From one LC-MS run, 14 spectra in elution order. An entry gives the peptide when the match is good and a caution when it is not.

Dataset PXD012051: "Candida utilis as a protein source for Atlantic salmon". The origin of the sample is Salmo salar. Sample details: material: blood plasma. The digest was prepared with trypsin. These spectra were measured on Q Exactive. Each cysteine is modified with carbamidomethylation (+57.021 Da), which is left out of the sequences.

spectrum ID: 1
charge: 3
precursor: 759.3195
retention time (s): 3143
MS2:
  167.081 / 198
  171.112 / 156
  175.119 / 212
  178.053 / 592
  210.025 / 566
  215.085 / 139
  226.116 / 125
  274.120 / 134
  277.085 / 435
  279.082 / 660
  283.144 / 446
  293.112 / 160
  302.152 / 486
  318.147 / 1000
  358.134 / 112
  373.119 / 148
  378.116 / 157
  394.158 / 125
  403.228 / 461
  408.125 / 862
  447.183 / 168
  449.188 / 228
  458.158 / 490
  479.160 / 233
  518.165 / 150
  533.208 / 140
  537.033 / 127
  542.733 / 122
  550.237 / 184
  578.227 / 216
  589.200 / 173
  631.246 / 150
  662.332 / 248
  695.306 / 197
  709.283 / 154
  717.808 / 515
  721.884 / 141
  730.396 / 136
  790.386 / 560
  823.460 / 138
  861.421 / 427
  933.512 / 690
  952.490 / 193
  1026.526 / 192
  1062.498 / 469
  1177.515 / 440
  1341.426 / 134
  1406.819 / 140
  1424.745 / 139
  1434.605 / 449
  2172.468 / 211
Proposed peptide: LCGN(+0.98)GQPNPCDSNAQCVVER
Confidence in the match: high, 85%
Error: -2.2 ppm
Matched intensity: 29%
Protein: Thrombospondin-4a (thbs4a, A0A1S3PF42)
Taxon: Salmo salar
Interpreted peaks:
mz,ion
175.12,y1
403.23,y3
662.33,y5
790.39,y6
861.42,y7
1062.50,y9
1177.52,y10
1434.61,y12
717.81,y12++
274.12,b2
631.25,b6
358.13,int. GN(+0.98)GQ
373.12,int. PCD

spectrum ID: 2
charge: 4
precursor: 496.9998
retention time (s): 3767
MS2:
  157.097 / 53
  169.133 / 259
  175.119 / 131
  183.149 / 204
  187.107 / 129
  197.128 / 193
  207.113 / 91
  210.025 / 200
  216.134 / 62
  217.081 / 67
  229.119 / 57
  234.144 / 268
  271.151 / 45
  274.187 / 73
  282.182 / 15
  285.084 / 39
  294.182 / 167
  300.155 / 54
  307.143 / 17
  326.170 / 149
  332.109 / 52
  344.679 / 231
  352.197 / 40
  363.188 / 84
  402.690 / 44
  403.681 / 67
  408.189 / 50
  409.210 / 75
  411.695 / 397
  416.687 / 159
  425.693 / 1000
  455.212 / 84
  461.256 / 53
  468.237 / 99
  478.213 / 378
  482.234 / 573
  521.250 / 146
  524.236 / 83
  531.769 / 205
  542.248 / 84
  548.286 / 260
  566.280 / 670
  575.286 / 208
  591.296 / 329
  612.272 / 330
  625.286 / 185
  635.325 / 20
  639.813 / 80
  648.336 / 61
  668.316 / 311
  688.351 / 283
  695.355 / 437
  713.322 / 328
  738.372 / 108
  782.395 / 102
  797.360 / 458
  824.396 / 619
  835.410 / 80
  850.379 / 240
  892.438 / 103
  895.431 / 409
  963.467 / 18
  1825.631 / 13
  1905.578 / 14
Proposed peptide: RNPEDTHLVSFPLDESK via the M+1 peak
Confidence in the match: very high, 99%
Matched intensity: 53%
Protein: Uncharacterized protein (LOC106570873, A0ABM3CXL7)
Taxon: Salmo salar
Interpreted peaks:
mz,ion
234.14,y2
363.19,y3
478.21,y4
591.30,y5
688.35,y6
344.68,y6++
271.15,b2
612.27,b5
713.32,b6
850.38,b7
425.69,b7++
963.47,b8
482.23,b8++
531.77,b9++
575.29,b10++
216.13,y2-H2O
409.21,y7-H2O++
416.69,b7-H2O++
566.28,b10-H2O++
639.81,b11-H2O++
187.11,int. VS
217.08,int. DT
229.12,int. LD
326.17,int. PLD
332.11,int. DES
352.20,int. THL
455.21,int. PLDE
542.25,int. PLDES

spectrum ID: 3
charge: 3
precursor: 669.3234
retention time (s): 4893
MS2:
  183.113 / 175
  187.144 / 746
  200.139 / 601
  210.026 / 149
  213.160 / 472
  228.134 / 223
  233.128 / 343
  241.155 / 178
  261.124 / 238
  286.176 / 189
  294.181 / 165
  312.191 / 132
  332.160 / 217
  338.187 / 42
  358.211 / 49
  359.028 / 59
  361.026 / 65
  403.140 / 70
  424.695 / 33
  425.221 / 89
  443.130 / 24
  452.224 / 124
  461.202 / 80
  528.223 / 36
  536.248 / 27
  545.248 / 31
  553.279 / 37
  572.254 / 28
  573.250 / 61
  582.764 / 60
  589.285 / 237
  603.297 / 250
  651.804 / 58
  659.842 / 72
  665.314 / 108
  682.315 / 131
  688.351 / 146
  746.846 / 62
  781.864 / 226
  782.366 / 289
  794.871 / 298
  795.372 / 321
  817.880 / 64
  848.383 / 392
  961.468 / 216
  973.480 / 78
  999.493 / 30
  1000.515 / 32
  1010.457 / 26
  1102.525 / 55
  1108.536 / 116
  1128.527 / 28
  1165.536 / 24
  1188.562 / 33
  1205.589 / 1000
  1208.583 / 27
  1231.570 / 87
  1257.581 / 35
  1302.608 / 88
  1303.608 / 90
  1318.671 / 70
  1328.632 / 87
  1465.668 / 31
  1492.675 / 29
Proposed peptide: NLGCGGQLPFICVHNYR via the M+1 peak
Confidence in the match: very high, 99%
Matched intensity: 41%
Protein: Ladderlectin (LOC106602162, A0A1S3REA7)
Taxon: Salmo salar
Interpreted peaks:
mz,ion
452.22,y3
589.29,y4
688.35,y5
848.38,y6
424.70,y6++
961.47,y7
1108.54,y8
1205.59,y9
603.30,y9++
1318.67,y10
659.84,y10++
228.13,b2
572.25,y4-NH3
1188.56,y9-NH3
782.37,b8-H2O
200.14,a2
358.21,int. LPF
403.14,int. CGGQ

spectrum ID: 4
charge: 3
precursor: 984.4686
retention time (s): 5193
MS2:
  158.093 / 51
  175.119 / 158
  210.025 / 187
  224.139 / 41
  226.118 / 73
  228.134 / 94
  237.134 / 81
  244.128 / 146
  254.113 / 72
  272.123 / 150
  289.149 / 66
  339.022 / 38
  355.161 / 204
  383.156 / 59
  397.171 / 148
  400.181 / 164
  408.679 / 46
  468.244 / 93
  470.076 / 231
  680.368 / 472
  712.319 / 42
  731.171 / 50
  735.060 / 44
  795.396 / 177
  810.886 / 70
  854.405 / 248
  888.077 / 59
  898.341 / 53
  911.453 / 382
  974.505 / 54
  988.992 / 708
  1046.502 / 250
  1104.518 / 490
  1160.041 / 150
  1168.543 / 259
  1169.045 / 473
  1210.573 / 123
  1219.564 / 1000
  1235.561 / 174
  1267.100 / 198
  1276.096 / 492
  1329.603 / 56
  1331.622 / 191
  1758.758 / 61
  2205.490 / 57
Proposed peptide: N(+0.98)GVQLTEDDGVLSTGARPNNDDTYQIR via the M+2 peak
Confidence in the match: high, 90%
Matched intensity: 47%
Interpreted peaks:
mz,ion
175.12,y1
680.37,y5
795.40,y6
1235.56,y10
810.89,y14++
854.41,y15++
988.99,y18++
1046.50,y19++
1168.54,y21++
272.12,b3
400.18,b4
1329.60,b13
158.09,y1-NH3
1267.10,y23-NH3++
254.11,b3-H2O
383.16,b4-NH3
244.13,a3
228.13,int. VQ
1169.05,y21++ iso1

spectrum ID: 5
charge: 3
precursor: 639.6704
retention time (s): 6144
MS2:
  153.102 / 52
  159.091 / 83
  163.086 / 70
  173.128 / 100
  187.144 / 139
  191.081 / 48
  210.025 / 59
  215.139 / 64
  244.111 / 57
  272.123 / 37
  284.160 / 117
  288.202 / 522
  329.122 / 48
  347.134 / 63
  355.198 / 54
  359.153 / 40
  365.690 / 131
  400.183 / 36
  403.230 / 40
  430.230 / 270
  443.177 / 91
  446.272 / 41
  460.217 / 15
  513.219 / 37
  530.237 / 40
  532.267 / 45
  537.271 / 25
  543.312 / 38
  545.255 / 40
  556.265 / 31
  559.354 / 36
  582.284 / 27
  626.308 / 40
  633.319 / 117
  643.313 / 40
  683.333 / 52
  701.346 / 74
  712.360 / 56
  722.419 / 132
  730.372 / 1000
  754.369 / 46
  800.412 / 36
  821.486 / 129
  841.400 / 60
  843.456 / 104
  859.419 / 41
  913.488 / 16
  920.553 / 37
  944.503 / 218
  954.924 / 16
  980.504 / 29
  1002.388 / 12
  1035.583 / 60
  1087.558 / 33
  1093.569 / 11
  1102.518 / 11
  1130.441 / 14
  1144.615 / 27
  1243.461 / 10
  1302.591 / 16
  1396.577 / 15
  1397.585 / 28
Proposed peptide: TSIQDGVASITLPTEDLR via the M+1 peak
Confidence in the match: very high, 99%
Matched intensity: 67%
Protein: Complement C4-B (LOC106581002, A0A1S3NRS7)
Taxon: Salmo salar
Interpreted peaks:
mz,ion
288.20,y2
403.23,y3
532.27,y4
633.32,y5
730.37,y6
365.69,y6++
843.46,y7
944.50,y8
1144.62,y10
430.23,b4
545.26,b5
701.35,b7
859.42,b9
712.36,y6-H2O
284.16,b3-H2O
683.33,b7-H2O
754.37,b8-H2O
841.40,b9-H2O
187.14,int. IT-CO
215.14,int. IT
272.12,int. DGV
400.18,int. QDGV
443.18,int. PTED

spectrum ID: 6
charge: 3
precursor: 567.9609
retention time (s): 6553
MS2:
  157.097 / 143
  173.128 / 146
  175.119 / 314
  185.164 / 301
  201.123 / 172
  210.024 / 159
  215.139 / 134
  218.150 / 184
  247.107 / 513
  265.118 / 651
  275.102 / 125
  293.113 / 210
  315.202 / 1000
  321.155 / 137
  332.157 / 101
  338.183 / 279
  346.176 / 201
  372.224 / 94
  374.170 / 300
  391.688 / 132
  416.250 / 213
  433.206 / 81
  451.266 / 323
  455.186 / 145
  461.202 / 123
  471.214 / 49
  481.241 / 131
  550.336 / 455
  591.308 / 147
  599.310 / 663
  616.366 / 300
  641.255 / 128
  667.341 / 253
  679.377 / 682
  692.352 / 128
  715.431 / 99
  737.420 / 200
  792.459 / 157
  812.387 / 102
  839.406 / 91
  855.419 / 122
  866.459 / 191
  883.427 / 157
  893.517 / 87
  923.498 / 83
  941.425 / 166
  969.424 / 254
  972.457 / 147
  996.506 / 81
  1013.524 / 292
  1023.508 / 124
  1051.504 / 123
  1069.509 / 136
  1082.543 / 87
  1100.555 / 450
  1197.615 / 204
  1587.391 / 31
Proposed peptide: EYVLPSFEVSLTPAK, carrying a sodium ion in place of a proton (+21.982 Da) at an undetermined site
Confidence in the match: high, 90%
Interpreted peaks:
mz,ion
218.15,y2
315.20,y3
416.25,y4
616.37,y6
715.43,y7
866.46,y8
1013.52,y9
1100.56,y10
1197.62,y11
599.31,y11++
293.11,b2
201.12,y2-NH3
996.51,y9-NH3
1082.54,y10-H2O
275.10,b2-H2O
374.17,b3-H2O
969.42,b8-H2O
265.12,a2
215.14,int. LT

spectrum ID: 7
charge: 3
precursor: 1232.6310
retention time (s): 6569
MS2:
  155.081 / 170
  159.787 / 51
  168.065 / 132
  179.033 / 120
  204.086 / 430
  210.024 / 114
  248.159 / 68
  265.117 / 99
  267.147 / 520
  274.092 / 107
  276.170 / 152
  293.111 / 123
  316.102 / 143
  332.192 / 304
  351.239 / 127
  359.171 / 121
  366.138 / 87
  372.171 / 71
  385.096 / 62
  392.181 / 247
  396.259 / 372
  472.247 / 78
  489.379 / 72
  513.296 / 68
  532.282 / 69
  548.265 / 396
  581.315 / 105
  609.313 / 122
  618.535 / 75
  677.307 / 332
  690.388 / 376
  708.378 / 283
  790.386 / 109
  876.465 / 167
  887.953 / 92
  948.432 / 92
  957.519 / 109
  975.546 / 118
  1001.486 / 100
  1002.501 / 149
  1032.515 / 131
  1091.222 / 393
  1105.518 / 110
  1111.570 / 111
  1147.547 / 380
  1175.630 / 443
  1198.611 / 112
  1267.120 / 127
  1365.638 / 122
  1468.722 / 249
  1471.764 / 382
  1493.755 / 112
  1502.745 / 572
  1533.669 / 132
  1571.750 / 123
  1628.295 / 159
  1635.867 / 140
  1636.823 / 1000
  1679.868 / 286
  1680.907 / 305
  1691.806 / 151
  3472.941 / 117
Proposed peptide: FFKPGLPFN(+0.98)LHVYLTDTSGSPVKDIEIESEGQK via the M+2 peak
Confidence in the match: moderate, 80%
Other candidates: FFKPGLPFNLHVYLTDTSGSPVKDIEIESEGQK via the M+3 peak [very low, 10%]
Protein: Complement C3 (LOC106569365, A0A1S3LZ12)
Taxon: Salmo salar
Interpreted peaks, taking the likeliest candidate:
mz,ion
332.19,y3
548.27,y5
677.31,y6
790.39,y7
1032.52,y9
1147.55,y10
1471.76,y13
1502.75,y27++
690.39,b6
1001.49,y19-H2O++
1493.76,y27-H2O++
267.15,a2
396.26,int. KPGL

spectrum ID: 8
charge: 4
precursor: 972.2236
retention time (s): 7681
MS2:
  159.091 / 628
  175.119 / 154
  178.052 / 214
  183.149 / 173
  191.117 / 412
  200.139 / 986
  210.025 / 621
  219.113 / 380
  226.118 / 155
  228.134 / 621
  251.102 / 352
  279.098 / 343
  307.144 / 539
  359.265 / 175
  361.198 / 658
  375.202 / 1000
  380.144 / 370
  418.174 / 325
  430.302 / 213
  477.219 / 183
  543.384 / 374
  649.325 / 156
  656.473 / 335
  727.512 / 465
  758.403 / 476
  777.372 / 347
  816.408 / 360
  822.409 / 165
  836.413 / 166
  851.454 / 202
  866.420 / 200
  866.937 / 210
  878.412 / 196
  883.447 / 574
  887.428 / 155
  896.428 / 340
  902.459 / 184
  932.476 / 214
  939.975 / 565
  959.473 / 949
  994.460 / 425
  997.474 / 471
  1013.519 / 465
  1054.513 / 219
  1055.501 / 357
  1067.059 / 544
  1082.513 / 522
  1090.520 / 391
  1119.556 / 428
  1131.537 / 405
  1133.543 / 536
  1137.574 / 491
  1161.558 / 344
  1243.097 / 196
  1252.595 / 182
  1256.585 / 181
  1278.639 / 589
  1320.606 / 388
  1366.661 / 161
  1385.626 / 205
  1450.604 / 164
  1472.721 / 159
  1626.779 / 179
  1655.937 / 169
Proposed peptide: LRNEMLFM(+15.99)EVHHVLIFFTDGAYNMGGSPENTVAK via the M+2 peak
Confidence in the match: low, 55%
Other candidates: LRNEM(+15.99)LFMEVHHVLIFFTDGAYNMGGSPENTVAK via the M+2 peak [very low, 35%]
Protein: C3/C5 convertase (LOC106563698, A0A1S3L2E5)
Taxon: Salmo salar
Interpreted peaks, taking the likeliest candidate:
mz,ion
758.40,y7
902.46,y9
959.47,y10
1090.52,y11
777.37,b12++
883.45,b14++
939.98,b15++
1013.52,b16++
1137.57,b18++
200.14,y2-H2O
994.46,y19-H2O++
887.43,b7-NH3

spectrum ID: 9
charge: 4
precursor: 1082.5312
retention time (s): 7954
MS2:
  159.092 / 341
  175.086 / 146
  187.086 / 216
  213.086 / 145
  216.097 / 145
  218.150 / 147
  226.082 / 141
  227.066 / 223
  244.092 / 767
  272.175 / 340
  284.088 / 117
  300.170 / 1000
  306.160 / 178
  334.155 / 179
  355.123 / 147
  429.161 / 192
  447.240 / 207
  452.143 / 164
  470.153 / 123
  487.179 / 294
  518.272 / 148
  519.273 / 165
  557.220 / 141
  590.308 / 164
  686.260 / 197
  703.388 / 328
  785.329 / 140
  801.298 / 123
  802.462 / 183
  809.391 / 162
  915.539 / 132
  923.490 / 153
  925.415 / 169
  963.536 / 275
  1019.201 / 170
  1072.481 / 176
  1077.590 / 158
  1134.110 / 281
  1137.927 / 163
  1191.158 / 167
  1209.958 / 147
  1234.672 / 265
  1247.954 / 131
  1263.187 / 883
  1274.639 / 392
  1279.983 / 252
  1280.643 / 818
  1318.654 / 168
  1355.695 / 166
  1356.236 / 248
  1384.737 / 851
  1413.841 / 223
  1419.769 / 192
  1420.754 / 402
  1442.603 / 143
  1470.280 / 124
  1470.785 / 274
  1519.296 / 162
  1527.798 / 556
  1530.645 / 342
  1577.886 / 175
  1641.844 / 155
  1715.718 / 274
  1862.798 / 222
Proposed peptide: DQGADPDTDQEVNTAGWGSLNN(+0.98)LGSRPDKLQELVIAVMNR via the M+2 peak
Confidence in the match: moderate, 80%
Other candidates: DQGADPDTDQEVNTAGWGSLN(+0.98)NLGSRPDKLQELVIAVMNR via the M+2 peak [very low, 10%]
Protein: trypsin (LOC101448046, M4V2E4)
Taxon: Salmo salar
Interpreted peaks, taking the likeliest candidate:
mz,ion
519.27,y4
590.31,y5
703.39,y6
802.46,y7
915.54,y8
1413.84,y12
963.54,y17++
1077.59,y19++
1191.16,y21++
1234.67,y22++
1263.19,y23++
1356.24,y24++
1384.74,y25++
923.49,y25+++
1470.79,y27++
1527.80,y28++
1641.84,y30++
1247.95,y34+++
1318.65,y36+++
244.09,b2
487.18,b5
1519.30,y28-NH3++
226.08,b2-H2O
227.07,b2-NH3
284.09,b3-NH3
355.12,b4-NH3
470.15,b5-NH3
216.10,a2
213.09,int. DP
429.16,int. DPDT
557.22,int. PDTDQ
686.26,int. PDTDQE
159.09,imm. W

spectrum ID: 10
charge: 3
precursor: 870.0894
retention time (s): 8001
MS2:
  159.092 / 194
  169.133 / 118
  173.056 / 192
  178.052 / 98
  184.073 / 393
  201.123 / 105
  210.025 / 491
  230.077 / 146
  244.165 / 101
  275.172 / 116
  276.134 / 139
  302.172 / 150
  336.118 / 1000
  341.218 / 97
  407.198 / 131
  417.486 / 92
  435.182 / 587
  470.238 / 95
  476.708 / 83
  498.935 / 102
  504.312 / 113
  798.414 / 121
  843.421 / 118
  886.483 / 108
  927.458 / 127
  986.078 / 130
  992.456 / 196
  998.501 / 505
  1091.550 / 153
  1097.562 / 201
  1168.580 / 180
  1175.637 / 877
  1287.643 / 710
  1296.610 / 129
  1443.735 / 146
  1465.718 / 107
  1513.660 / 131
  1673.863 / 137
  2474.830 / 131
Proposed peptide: GGDSSTQSTIMVFQAVAEYMTKAGK via the M+1 peak
Confidence in the match: high, 90%
Matched intensity: 22%
Protein: Complement C3 isoform X1 (LOC106564830, A0A1S3L7F1)
Taxon: Salmo salar
Interpreted peaks:
mz,ion
275.17,y3
504.31,y5
798.41,y7
927.46,y8
998.50,y9
1097.56,y10
1168.58,y11
1443.74,y13
1673.86,y15
230.08,b3
302.17,int. STI

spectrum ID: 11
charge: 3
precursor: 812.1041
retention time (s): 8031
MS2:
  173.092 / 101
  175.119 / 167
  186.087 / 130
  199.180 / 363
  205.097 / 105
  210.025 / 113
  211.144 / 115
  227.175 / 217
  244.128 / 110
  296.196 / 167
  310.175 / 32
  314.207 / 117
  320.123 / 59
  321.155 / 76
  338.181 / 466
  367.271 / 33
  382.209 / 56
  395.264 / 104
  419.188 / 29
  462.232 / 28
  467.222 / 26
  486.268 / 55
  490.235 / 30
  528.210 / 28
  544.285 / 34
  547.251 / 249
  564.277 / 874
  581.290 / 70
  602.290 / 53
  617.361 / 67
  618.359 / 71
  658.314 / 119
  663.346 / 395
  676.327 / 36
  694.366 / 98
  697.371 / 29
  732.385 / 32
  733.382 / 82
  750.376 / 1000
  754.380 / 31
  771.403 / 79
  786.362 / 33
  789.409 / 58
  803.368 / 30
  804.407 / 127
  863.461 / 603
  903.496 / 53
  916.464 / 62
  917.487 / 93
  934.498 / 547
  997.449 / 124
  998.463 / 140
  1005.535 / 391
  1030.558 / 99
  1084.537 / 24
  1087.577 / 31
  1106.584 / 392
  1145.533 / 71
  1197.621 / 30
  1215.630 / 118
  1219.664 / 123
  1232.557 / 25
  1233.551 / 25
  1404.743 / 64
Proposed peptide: LISVGFN(+0.98)GLQGQITAALSVPEYR
Confidence in the match: very high, 98%
Error: +0.0 ppm
Matched intensity: 80%
Protein: Proteoglycan 4 isoform X1 (LOC106584136, A0A1S3PA95)
Taxon: Salmo salar
Interpreted peaks:
mz,ion
175.12,y1
338.18,y2
467.22,y3
564.28,y4
663.35,y5
750.38,y6
863.46,y7
934.50,y8
1005.54,y9
1106.58,y10
1219.66,y11
1404.74,y13
227.18,b2
314.21,b3
617.36,b6
732.39,b7
789.41,b8
1030.56,b10
1087.58,b11
1215.63,b12
321.16,y2-NH3
547.25,y4-NH3
694.37,y13-NH3++
296.20,b3-H2O
395.26,b4-H2O
771.40,b8-H2O
1197.62,b12-H2O
199.18,a2
173.09,int. TA
186.09,int. QG
205.10,int. GF
244.13,int. SVG
320.12,int. GFN(+0.98)
419.19,int. VGFN(+0.98)

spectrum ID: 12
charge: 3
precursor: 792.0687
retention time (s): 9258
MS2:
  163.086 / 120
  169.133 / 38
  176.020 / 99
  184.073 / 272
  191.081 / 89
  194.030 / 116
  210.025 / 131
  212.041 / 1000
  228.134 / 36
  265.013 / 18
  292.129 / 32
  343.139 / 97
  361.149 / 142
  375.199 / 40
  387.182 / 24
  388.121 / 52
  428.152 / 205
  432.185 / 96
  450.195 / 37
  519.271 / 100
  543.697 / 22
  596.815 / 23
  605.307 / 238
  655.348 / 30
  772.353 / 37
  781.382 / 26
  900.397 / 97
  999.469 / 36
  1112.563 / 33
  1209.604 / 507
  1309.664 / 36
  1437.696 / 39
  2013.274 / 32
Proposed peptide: (+43.01)-FTSALNFIEVPLVEHDLCAR
Confidence in the match: low, 40%
Interpreted peaks:
mz,ion
519.27,y4
900.40,y7
999.47,y8
1112.56,y9
1209.60,y10
605.31,y10++
191.08,b1
292.13,b2
450.20,b4
361.15,b3-H2O
432.19,b4-H2O
163.09,a1
228.13,int. LN

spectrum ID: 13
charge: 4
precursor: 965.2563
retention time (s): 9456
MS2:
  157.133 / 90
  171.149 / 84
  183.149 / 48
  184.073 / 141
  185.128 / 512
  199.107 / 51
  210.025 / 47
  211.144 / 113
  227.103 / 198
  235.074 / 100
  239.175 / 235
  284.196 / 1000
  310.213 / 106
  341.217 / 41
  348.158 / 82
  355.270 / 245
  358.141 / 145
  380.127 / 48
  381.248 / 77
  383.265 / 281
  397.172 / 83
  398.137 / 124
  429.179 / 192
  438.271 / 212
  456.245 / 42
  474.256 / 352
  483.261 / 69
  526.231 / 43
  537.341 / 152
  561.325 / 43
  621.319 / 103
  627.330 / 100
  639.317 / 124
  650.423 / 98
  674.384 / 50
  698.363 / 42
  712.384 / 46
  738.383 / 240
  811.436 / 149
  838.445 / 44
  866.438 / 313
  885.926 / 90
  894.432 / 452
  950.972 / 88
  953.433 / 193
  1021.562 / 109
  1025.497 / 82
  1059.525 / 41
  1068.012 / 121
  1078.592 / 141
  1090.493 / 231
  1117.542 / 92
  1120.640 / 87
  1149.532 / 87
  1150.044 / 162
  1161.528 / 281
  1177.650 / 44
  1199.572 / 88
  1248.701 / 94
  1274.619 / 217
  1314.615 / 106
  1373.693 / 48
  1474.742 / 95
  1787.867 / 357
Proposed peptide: LAVVPEMAPLVQVLVYSM(+15.99)LPSETVIAHSMNFPTEK via the M+1 peak
Confidence in the match: very high, 99%
Matched intensity: 78%
Protein: Alpha-2-macroglobulin isoform X1 (LOC106612536, A0ABM3FAW8)
Taxon: Salmo salar
Interpreted peaks:
mz,ion
474.26,y4
621.32,y5
953.43,y8
1090.49,y9
1161.53,y10
1274.62,y11
1373.69,y12
1474.74,y13
1787.87,y16
894.43,y16++
950.97,y17++
1068.01,y19++
1149.53,y20++
185.13,b2
284.20,b3
383.27,b4
811.44,b8
1021.56,b10
1120.64,b11
1248.70,b12
456.25,y4-H2O
885.93,y16-NH3++
1117.54,y20-CH4SO++
157.13,a2
355.27,a4
183.15,int. PL-CO
199.11,int. PT
211.14,int. PL
227.10,int. PE
235.07,int. SM(+15.99)
310.21,int. PLV
341.22,int. LVQ
348.16,int. SM(+15.99)L
358.14,int. PEM
380.13,int. YSM(+15.99)-H2O
381.25,int. APLV
398.14,int. YSM(+15.99)
429.18,int. PEMA
438.27,int. PLVQ
526.23,int. PEMAP
537.34,int. PLVQV
627.33,int. PSETVI
639.32,int. PEMAPL
650.42,int. PLVQVL

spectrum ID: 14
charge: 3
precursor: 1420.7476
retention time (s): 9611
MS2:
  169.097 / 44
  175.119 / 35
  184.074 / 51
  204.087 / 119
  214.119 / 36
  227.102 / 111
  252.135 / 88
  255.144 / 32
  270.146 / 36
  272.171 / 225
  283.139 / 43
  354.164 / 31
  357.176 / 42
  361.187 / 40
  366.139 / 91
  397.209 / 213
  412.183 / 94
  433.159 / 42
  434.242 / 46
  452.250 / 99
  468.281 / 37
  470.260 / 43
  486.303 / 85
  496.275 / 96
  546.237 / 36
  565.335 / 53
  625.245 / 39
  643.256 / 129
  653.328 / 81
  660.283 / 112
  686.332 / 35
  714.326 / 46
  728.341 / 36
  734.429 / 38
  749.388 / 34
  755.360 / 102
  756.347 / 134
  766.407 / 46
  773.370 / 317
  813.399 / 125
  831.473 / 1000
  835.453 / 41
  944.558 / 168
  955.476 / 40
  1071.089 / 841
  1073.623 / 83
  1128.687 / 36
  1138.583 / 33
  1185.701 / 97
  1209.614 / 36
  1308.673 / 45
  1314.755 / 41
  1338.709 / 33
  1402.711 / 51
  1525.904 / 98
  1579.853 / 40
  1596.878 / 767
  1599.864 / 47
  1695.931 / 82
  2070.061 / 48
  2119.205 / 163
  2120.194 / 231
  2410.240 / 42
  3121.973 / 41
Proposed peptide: SSEELNIPATLSIPAIDVPEIGWMVPANEIQIPTFTIPR via the M+1 peak
Confidence in the match: high, 90%
Matched intensity: 62%
Protein: Apolipoprotein B-100 (apoba, A0A1S3SQ44)
Taxon: Salmo salar
Interpreted peaks:
mz,ion
175.12,y1
272.17,y2
486.30,y4
734.43,y6
831.47,y7
944.56,y8
1185.70,y10
1314.76,y11
1596.88,y14
1695.93,y15
2070.06,y18
433.16,b4
546.24,b5
660.28,b6
773.37,b7
255.14,y2-NH3
1579.85,y14-NH3
643.26,b6-NH3
755.36,b7-H2O
756.35,b7-NH3
169.10,int. PA
227.10,int. PE
252.14,int. PAT-H2O
270.15,int. PAT
283.14,int. PAN
357.18,int. ELN
397.21,int. PAID
412.18,int. PANE
470.26,int. ELNI
496.28,int. PAIDV
653.33,int. PANEIQ
714.33,int. PEIGWM